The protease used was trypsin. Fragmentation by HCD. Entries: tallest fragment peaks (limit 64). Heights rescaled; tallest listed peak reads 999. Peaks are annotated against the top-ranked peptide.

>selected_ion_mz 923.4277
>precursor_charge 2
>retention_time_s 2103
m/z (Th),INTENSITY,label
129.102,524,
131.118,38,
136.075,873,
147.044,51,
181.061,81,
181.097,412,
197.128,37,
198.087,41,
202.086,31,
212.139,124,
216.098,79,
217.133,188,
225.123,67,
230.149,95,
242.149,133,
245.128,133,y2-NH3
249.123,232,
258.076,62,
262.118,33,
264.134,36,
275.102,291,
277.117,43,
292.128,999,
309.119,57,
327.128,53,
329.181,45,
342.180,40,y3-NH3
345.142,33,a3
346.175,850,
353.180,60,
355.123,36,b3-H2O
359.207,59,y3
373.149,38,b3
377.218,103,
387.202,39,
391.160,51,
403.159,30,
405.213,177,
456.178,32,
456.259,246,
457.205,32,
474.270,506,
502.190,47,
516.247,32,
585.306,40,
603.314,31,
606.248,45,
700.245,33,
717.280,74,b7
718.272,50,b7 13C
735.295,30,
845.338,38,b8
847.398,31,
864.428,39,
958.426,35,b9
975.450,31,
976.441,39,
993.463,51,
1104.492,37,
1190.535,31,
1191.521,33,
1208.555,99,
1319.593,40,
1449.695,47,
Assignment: (+57.02)-AEDSGAEQLASEIEPSR (toss-up, 40%); alternatively something unlisted (toss-up, 60%)
Measured neutral mass: 1844.841 Da